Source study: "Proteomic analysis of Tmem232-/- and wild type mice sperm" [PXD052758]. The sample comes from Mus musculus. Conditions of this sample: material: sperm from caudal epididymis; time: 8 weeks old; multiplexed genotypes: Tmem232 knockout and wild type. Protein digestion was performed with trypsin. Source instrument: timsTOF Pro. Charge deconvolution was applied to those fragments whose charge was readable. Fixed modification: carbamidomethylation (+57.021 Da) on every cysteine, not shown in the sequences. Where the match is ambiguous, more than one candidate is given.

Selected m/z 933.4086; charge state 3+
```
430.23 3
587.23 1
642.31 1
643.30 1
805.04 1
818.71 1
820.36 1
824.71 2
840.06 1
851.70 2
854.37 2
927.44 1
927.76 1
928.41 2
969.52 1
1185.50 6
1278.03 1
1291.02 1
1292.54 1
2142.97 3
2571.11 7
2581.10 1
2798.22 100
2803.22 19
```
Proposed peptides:
  IDDPTDSKPEDWDKPEHIPDPDAK with a calcium ion in place of two protons (+37.947 Da) (unlocalised) (confidence 40%)
Identified fragments:
```
430.23 3 [y4]
587.23 1 [?]
642.31 1 [y6]
643.30 1 [?]
805.04 1 [?]
818.71 1 [?]
820.36 1 [?]
824.71 2 [?]
840.06 1 [?]
851.70 2 [?]
854.37 2 [b8-H2O]
927.44 1 [?]
927.76 1 [?]
928.41 2 [?]
969.52 1 [?]
1185.50 6 [?]
1278.03 1 [?]
1291.02 1 [b22 2+]
1292.54 1 [?]
2142.97 3 [?]
2571.11 7 [?]
2581.10 1 [b22]
2798.22 100 [precursor]
2803.22 19 [?]
```